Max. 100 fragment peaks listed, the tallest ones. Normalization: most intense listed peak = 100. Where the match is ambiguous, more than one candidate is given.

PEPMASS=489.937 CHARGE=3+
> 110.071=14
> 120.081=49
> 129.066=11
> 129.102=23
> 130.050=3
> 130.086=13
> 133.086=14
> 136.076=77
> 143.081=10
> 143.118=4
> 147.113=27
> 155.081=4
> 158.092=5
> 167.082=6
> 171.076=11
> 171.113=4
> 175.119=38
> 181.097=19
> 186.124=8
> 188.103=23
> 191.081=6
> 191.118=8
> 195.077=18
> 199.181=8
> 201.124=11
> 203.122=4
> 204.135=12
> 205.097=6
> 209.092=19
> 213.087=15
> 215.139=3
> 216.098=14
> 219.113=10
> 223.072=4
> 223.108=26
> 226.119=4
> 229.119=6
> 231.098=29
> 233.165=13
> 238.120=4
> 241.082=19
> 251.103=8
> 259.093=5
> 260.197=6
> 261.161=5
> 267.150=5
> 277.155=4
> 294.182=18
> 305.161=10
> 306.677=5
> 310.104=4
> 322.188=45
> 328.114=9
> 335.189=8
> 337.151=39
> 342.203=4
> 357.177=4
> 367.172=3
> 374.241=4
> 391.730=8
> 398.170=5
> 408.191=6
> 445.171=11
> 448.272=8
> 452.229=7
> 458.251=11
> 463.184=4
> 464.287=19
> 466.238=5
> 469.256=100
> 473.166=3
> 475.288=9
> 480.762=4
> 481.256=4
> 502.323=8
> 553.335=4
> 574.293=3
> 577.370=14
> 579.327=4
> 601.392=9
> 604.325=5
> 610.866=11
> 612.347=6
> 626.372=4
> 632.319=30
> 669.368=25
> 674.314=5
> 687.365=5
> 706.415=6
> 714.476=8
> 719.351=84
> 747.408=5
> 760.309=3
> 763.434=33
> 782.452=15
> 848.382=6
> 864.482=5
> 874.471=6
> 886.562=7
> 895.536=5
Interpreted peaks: 110.071 -> Imm-H, 120.081 -> Imm-F, 129.102 -> y1-H2O, 130.086 -> y1-NH3, 147.113 -> y1, 186.124 -> y2-H2O, 204.135 -> y2, 209.092 -> b2-H2O, 306.677 -> y6 2+, 335.189 -> y7 2+, 337.151 -> b3-H2O, 367.172 -> internal GHTA, 374.241 -> y4, 391.730 -> y8 2+, 408.191 -> b4-H2O, 448.272 -> y9 2+, 475.288 -> y5, 612.347 -> y6, 669.368 -> y7, 782.452 -> y8, 895.536 -> y9
Best hit: EPQAFLLGHTAVGK (prob. 99%)
Monoisotopic mass: 1466.7882 Da | Residues the ladder does not order: E1-F5, A11-V12

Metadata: Digestion: trypsin. The fragmentation method was HCD, and the measurements were made on Orbitrap Exploris 480.